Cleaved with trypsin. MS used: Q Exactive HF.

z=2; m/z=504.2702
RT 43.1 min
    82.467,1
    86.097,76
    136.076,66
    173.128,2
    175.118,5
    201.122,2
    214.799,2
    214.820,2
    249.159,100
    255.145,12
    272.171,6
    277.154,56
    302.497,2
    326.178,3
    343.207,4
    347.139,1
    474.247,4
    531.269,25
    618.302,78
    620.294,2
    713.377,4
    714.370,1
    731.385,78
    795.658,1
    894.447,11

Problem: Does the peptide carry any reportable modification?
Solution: Nope.

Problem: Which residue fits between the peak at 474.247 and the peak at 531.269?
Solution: The gap comes to 57.022. The residue that fits is glycine (G), residue mass 57.021.

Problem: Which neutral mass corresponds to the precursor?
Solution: 1006.526 Da, the result of (m/z minus 1.00728) times 2.

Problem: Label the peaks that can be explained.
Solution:
175.12	y1 +R
272.17	y2 +P
343.21	y3 +A
474.25	y4 +M
531.27	y5 +G
618.30	y6 +S
731.39	y7 +I
894.45	y8 +Y
277.15	b2 +IY
255.15	y2-NH3
326.18	y3-NH3
713.38	y7-H2O
249.16	a2
173.13	internal-IS-CO
201.12	internal-IS
347.14	internal-SGMA
86.10	imm. L/I
136.08	imm. Y

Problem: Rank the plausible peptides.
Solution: {"IYISGMAPR": "99%"}